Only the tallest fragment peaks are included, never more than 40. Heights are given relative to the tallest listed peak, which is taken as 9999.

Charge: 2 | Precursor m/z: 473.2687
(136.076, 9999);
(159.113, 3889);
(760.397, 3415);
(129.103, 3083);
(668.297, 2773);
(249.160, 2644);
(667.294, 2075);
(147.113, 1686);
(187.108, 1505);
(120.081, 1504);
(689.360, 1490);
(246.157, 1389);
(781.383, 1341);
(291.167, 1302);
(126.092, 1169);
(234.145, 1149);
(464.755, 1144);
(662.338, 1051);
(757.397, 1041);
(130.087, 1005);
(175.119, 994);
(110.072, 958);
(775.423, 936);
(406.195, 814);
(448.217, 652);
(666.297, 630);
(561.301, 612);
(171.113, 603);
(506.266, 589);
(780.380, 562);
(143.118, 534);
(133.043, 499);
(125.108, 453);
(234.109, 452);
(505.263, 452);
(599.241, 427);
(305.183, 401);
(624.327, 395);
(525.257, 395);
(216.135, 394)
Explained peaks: y1-H2O = 129.10, y1-NH3 = 130.09, a1 = 143.12, y1 = 147.11, b1 = 171.11, y2-H2O = 216.14, y2 = 234.15, y3 = 305.18, precursor-NH3(2+) = 464.76, b4-NH3 = 525.26, b5-NH3 = 624.33, y6 = 662.34, y7 = 775.42
First choice: (ac)-KLEEVASK
ID confidence: 90%
Modifications: acetylation on the N-terminus
Chemical formula: C41H72N10O15
Error: +5.3 ppm
Share of listed intensity explained: 23%
Backbone bonds with an ion: 5 of 7
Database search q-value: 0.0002
Measured neutral mass: 944.523 Da
Stretches of unproven order: E3-V5

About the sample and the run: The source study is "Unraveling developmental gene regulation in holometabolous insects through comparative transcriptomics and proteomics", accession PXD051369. Taxon: Bombyx mori. Sample conditions: material: whole animal; time: pupa, day 3 post-pupation; stage: pupa. Cleavage enzyme: trypsin. MS/MS on Orbitrap Exploris 480, fragmentation by HCD.